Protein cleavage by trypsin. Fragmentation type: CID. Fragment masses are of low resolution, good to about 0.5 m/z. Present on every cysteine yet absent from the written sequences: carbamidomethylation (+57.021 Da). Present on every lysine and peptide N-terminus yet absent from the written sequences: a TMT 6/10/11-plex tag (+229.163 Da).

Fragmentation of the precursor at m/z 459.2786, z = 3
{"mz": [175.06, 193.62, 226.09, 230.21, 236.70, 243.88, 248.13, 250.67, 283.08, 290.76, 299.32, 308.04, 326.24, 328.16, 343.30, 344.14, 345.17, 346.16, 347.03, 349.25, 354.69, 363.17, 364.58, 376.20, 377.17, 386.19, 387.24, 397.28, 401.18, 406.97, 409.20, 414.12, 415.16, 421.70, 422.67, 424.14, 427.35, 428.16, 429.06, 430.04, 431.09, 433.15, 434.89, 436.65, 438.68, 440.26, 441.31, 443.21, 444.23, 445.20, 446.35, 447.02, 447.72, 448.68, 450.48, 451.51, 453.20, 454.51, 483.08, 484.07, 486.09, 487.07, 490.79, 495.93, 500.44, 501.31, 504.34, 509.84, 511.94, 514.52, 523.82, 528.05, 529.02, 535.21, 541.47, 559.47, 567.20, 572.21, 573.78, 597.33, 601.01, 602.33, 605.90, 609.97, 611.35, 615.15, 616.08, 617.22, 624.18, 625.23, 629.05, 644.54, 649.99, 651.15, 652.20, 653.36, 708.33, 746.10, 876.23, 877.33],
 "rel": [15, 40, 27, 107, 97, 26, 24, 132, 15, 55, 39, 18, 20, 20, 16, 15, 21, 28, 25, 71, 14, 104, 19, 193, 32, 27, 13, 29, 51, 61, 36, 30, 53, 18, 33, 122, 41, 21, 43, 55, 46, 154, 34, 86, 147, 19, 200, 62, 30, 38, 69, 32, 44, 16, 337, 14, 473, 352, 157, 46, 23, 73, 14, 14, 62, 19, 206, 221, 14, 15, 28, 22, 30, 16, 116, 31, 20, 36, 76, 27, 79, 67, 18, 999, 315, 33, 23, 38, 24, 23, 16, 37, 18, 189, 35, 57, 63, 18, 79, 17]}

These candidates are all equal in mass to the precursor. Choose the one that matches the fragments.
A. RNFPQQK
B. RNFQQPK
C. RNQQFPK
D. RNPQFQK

D, that is, RNPQFQK.

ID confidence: 0.95
Peak identities:
| m/z | ion |
|---|---|
| 376.20 | y1 |
| 504.34 | y2 |
| 651.15 | y3 |
| 438.68 | y5^2+ |
| 386.19 | b1 |
| 250.67 | b2^2+ |
| 597.33 | b3 |
| 363.17 | b4^2+ |
| 436.65 | b5^2+ |
| 483.08 | b2-17 |
| 453.20 | parent-18^3+ |
| 377.17 | y1 iso1 |
| 484.07 | b2-17 iso1 |
| 652.20 | y3 iso1 |